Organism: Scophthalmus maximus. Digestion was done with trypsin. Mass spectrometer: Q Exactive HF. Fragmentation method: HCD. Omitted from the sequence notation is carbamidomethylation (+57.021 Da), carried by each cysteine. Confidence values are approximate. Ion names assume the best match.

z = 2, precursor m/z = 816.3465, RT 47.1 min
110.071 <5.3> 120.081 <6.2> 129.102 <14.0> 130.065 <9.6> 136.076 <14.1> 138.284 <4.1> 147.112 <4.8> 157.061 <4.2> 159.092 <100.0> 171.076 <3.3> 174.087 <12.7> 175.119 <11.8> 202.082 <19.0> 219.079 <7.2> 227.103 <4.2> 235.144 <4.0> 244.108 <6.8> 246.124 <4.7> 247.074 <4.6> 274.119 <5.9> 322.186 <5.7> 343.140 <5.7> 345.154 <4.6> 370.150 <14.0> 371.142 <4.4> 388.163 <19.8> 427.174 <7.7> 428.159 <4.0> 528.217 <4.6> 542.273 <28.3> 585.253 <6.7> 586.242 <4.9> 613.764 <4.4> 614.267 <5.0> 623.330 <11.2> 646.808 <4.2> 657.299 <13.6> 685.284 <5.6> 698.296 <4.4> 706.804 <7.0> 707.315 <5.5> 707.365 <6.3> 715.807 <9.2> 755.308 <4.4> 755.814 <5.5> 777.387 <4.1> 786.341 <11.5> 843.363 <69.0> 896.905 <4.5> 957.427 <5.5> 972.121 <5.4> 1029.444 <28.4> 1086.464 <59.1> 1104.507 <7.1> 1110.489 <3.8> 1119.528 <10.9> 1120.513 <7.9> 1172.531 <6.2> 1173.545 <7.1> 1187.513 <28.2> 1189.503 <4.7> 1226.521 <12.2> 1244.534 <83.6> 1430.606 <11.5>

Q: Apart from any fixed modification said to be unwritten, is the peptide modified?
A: None.

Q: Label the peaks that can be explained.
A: y1 at 175.119, y2 at 322.186, y4 at 542.273, y5 at 657.299, y6 at 786.341, y7 at 843.363, y8 at 1029.444, y9 at 1086.464, y10 at 1187.513, y11 at 1244.534, y12 at 1430.606, y12++ at 715.807, b2 at 202.082, b3 at 388.163, y11-H2O at 1226.521, y11-H2O++ at 613.764, y12-H2O++ at 706.804, b3-H2O at 370.150, b4-H2O at 427.174, b4-NH3 at 428.159, b5-H2O at 528.217, a2 at 174.087, int WG at 244.108, int SW-CO at 246.124, int SW at 274.119, int WGT at 345.154, F immonium at 120.081, Y immonium at 136.076, W immonium at 159.092, y11-H2O++ 13C at 614.267

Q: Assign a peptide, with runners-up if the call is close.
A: NSWGTGWGEDGYFR
Reliability: very strong, 99%
Also possible: none

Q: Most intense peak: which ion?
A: The m/z 159.092 peak is W immonium, meaning the immonium ion of tryptophan.

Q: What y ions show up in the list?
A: y1, y2, y4, y5, y6, y7, y8, y9, y10, y11 and y12.